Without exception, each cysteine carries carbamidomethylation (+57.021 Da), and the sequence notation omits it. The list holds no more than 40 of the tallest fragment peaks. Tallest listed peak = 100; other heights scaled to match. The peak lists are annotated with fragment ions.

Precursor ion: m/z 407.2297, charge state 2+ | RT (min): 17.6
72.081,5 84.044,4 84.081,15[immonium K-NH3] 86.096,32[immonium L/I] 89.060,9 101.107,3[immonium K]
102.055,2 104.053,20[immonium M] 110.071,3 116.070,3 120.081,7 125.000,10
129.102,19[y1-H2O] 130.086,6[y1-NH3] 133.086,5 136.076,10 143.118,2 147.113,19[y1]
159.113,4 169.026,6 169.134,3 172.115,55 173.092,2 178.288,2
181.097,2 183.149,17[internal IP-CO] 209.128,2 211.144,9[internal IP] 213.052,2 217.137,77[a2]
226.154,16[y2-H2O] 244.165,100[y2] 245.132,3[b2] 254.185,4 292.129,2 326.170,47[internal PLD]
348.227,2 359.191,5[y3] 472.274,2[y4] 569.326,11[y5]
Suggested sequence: MIPLDPK - high
PTMs: none
Monoisotopic mass: 812.4466 Da
Precursor mass error: -2.2 ppm
Backbone bonds with an ion: 5 of 6
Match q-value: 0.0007
From protein: Thrombospondin-1 (THBS1, P07996)
Taxon: Homo sapiens
Neutral mass: 812.445 Da
Stretches of unproven order: M1-I2

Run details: Sample from Homo sapiens. Recorded for this sample: material: conditioned medium; strain: leader subpopulation. The proteins underwent trypsin digestion. The instrument in this experiment was Thermo Orbitrap Fusion Lumos Tribrid; ions were fragmented by HCD.